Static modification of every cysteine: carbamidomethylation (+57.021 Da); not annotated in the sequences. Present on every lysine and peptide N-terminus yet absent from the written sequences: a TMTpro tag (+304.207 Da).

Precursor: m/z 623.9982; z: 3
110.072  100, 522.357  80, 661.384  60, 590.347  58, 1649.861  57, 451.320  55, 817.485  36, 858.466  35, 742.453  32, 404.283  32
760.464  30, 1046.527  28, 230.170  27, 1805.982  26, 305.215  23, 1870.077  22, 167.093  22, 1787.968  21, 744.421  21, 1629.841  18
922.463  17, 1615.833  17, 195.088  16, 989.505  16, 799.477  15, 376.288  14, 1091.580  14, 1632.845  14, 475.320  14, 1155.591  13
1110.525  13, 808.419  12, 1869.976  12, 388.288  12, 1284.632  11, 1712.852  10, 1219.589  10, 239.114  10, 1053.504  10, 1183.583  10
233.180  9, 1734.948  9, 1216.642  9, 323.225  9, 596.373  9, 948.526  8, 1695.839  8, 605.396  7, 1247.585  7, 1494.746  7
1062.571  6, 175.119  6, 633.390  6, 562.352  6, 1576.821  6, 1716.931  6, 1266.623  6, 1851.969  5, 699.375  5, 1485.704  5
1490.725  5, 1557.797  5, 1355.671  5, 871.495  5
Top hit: VADAM[Oxidation]NMGHTAK (prob. 99%)
Monoisotopic mass: 1868.9734 Da | Precursor error: -0.3 ppm | Bonds covered: 11 of 11 | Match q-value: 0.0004 | Protein: Ubiquinone biosynthesis protein (COQ9, A0A9F5MX43) | Taxon: Python bivittatus | Order not fixed by the main ion series: none
Fragment matches: 110.072 imm H | 167.093 GH-CO internal | 195.088 GH internal | 239.114 HT internal | 305.215 tag ion | 376.288 a1 | 404.283 b1 | 451.320 y1 | 475.320 b2 | 522.357 y2 | 562.352 a3 | 590.347 b3 | 605.396 y3-H2O | 633.390 a4 | 661.384 b4 | 742.453 y4-H2O | 744.421 b5-CH4SO | 760.464 y4 | 799.477 y5-H2O | 808.419 b5 | 817.485 y5 | 858.466 b6-CH4SO | 922.463 b6 | 948.526 y6 | 989.505 b7-CH4SO | 1046.527 b8-CH4SO | 1053.504 b7 | 1062.571 y7 | 1110.525 b8 | 1183.583 b9-CH4SO | 1216.642 y9-CH4SO | 1219.589 a9 | 1247.585 b9 | 1284.632 b10-CH4SO | 1355.671 b11-CH4SO | 1869.976 parent

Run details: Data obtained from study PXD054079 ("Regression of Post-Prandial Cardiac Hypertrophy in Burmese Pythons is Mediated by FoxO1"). This one is from Python bivittatus. Experimental condition: material: heart ventricle tissue; mixed: pooled feeding timepoints (TMT multiplex). The peptides result from digestion with trypsin. The instrument was Q Exactive HF-X. The peak lists were processed by MaxQuant, which moves fragments of known charge to their 1+ m/z.